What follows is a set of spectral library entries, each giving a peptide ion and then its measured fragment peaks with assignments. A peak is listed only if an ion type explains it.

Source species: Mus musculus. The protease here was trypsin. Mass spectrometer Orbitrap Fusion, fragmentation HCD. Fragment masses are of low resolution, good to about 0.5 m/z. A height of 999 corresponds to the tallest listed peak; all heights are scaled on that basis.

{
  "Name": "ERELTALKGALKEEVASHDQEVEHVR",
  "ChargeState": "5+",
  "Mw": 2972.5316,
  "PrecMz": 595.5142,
  "mz_array": [175.10, 206.25, 274.18, 411.27, 471.29, 480.72, 540.19, 639.33, 654.04, 678.51, 693.72, 700.38, 721.30, 768.37, 779.17, 813.47, 814.49, 832.62, 855.12, 896.50, 897.52, 1011.46, 1012.52, 1017.20, 1069.47, 1182.68, 1235.54],
  "intensity_array": [398, 149, 182, 391, 221, 345, 627, 533, 707, 999, 627, 759, 736, 989, 626, 731, 352, 463, 325, 337, 214, 160, 128, 84, 73, 40, 45],
  "ann": ["y(1)", "y(3)++", "y(2)", "y(3)", "b(8)++", "b(13)+++", "y(4)", "y(5)", "y(11)++", "y(18)+++", "b(19)+++", "b(6)", "y(19)+++", "y(6)", "b(21)+++", "b(7)", "b(7) M+1", "y(14)++", "b(23)+++", "y(7)", "y(7) M+1", "y(8)", "y(8) M+1", "y(18)++", "b(10)", "b(11)", "y(10)"]
}
Confidence: very strong

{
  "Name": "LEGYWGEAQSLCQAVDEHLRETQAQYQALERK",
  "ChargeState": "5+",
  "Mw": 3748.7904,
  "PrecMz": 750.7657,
  "mz_array": [129.07, 136.10, 159.14, 215.18, 243.17, 300.20, 303.13, 373.13, 432.27, 435.27, 445.17, 454.47, 545.36, 616.43, 621.33, 649.32, 667.65, 706.10, 738.91, 762.71, 805.50, 835.42, 839.78, 877.54, 906.47, 907.32, 936.28, 972.81, 1000.81, 1034.84, 1058.31, 1103.45, 1107.77, 1143.34, 1207.21, 1258.81, 1358.91],
  "intensity_array": [77, 99, 236, 254, 242, 107, 116, 59, 98, 99, 103, 69, 60, 129, 68, 115, 105, 309, 258, 478, 359, 194, 999, 365, 668, 365, 157, 170, 152, 247, 279, 93, 275, 207, 62, 121, 61],
  "ann": ["y(1)-H2O", "Imm-Y", "Imm-W", "a(2)", "b(2)", "b(3)", "y(2)", "y(6)++", "y(3)", "a(4)", "b(4)-H2O", "y(7)++", "y(4)", "y(5)", "a(5)", "b(5)", "y(16)+++", "y(17)+++ or b(6)", "y(18)+++", "y(19)+++ or b(20)+++", "y(20)+++", "b(7)", "y(21)+++ or b(22)+++", "y(22)+++", "b(8)", "b(8) M+1", "y(15)++", "y(25)+++", "y(16)++", "y(27)+++", "y(17)++", "b(10)-H2O", "y(18)++", "y(19)++", "y(20)++", "b(22)++ or y(21)++", "y(23)++"]
}
Confidence: very strong

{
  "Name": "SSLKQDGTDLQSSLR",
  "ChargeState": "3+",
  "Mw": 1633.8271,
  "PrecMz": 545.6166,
  "mz_array": [147.10, 175.12, 270.12, 288.21, 375.23, 445.33, 462.31, 463.28, 466.76, 573.38, 590.36, 703.48, 818.44, 819.52, 914.41, 932.47, 933.41, 1045.56, 1091.45, 1219.64],
  "intensity_array": [221, 426, 180, 121, 231, 152, 999, 179, 244, 366, 910, 240, 232, 127, 119, 442, 334, 47, 29, 27],
  "ann": ["a(2)", "y(1) or b(2)", "b(3)-H2O or y(2)-H2O", "y(2) or b(3)", "y(3)", "y(4)-NH3", "y(4)", "y(4) M+1", "b(9)++", "y(5)-NH3", "y(5)", "y(6)", "y(7)", "y(7) M+1", "b(9)-H2O", "b(9)", "b(9) M+1", "b(10)", "y(10)", "y(11)"]
}
Confidence: very strong

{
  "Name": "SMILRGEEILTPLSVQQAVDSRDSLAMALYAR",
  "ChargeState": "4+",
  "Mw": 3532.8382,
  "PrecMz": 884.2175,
  "mz_array": [136.11, 175.16, 219.16, 459.03, 515.54, 522.41, 572.02, 593.41, 622.57, 677.59, 764.57, 798.39, 875.71, 916.52, 917.54, 948.27, 997.78, 1029.59, 1030.55, 1041.28, 1097.90, 1142.67, 1146.39, 1196.92, 1225.65, 1243.65, 1244.68, 1253.43, 1353.74],
  "intensity_array": [28, 31, 21, 45, 71, 25, 37, 32, 110, 164, 318, 108, 93, 144, 89, 269, 162, 215, 122, 327, 145, 146, 999, 249, 35, 202, 156, 54, 20],
  "ann": ["Imm-Y", "y(1)", "b(2)", "b(8)++", "b(9)++", "y(4)", "b(10)++", "y(5)", "b(11)++", "y(12)++", "y(21)+++", "y(22)+++", "b(16)-H2O++ or y(16)-NH3++", "b(8)", "b(8) M+1", "y(17)++", "y(18)++", "b(9)", "b(9) M+1", "y(19)++", "y(20)++", "b(10)", "y(21)++", "y(22)++", "b(11)-H2O", "b(11)", "b(11) M+1", "y(23)++", "y(12)"]
}
Confidence: very strong

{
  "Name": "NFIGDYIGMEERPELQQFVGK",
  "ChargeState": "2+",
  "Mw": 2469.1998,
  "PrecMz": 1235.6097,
  "mz_array": [129.12, 136.08, 147.16, 204.15, 234.15, 262.14, 303.14, 357.24, 375.17, 450.22, 682.31, 688.30, 693.34, 710.33, 819.41, 823.45, 881.24, 962.69, 1045.63, 1048.68, 1105.25, 1226.55],
  "intensity_array": [669, 388, 329, 602, 706, 850, 347, 253, 516, 553, 237, 226, 269, 239, 314, 355, 333, 999, 603, 458, 911, 320],
  "ann": ["y(1)-H2O", "Imm-Y", "y(1)", "y(2)", "a(2)", "b(2)", "y(3)", "b(3)-H2O", "b(3)", "y(4)", "a(6)", "y(6)-H2O", "b(6)-NH3", "b(6)", "y(7)", "b(7)", "y(15)++", "y(16)++", "y(9)", "y(18)++", "y(19)++", "prec-H2O++"]
}
Confidence: very strong